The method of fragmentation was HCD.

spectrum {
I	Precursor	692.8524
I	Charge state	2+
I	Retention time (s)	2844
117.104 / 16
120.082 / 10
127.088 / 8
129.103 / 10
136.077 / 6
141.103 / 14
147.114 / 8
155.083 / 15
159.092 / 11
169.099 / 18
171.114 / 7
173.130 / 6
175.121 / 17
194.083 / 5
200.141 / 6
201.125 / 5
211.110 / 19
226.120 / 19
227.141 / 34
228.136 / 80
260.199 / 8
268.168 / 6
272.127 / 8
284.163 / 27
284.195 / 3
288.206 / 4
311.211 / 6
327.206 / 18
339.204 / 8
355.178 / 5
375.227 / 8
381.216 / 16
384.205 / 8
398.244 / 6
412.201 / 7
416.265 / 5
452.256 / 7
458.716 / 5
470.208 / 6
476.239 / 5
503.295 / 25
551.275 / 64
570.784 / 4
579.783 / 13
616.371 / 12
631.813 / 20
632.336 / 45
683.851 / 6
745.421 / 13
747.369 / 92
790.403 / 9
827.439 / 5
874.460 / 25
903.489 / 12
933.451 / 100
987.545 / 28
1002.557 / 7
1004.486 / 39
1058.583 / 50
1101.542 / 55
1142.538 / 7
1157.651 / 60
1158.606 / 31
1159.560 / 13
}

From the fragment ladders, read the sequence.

Precursor: m/z 692.8524; charge: 2+; neutral mass: 1383.690 Da.

Reading the y ions from the C-terminus, with water plus a proton (19.018) as the start:
y1 175.121: +156.103 = R
y2 288.206: +113.085 = L/I
y3 416.265: +128.059 = Q
y4 503.295: +87.030 = S
y5 632.336: +129.041 = E
y6 747.369: +115.033 = D
y7 933.451: +186.082 = W
y8 1004.486: +71.035 = A
y9 1101.542: +97.056 = P
Whole peptide (MH+) minus the last y ion: 283.16 = an unread stretch

In the b series, reading runs from the N-terminus and begins at a proton (1.007):
b? 227.141: +226.134 = an unread stretch
b? 284.163: +57.022 = G
b? 381.216: +97.053 = P
b? 452.256: +71.040 = A

From these steps alone: [226.134]GPAWDESQLR. L = Leu or Ile.

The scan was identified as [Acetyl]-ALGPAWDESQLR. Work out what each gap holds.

[Acetyl]-AL weighs 226.132, for the gap of 226.134.
Whole peptide: calculated 1383.678 Da, measured 1383.690.

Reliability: 0.99
Fragment ions:
mz,ion
127.088,internal GP-CO
141.103,internal PA-CO
155.083,internal GP
159.092,imm. W
169.099,internal PA
171.114,internal LG
175.121,y(1)+
226.120,internal GPA
227.141,b(2)+
268.168,internal LGP
284.163,b(3)+
288.206,y(2)+
339.204,internal LGPA
355.178,internal PAW
381.216,b(4)+
412.201,internal GPAW
416.265,y(3)+
452.256,b(5)+
458.716,y(7)-NH3++
470.208,internal PAWD
503.295,y(4)+
551.275,y(9)++
570.784,y(10)-H2O++
579.783,y(10)++
632.336,y(5)+
683.851,precursor-H2O++
747.369,y(6)+
933.451,y(7)+
1004.486,y(8)+
1101.542,y(9)+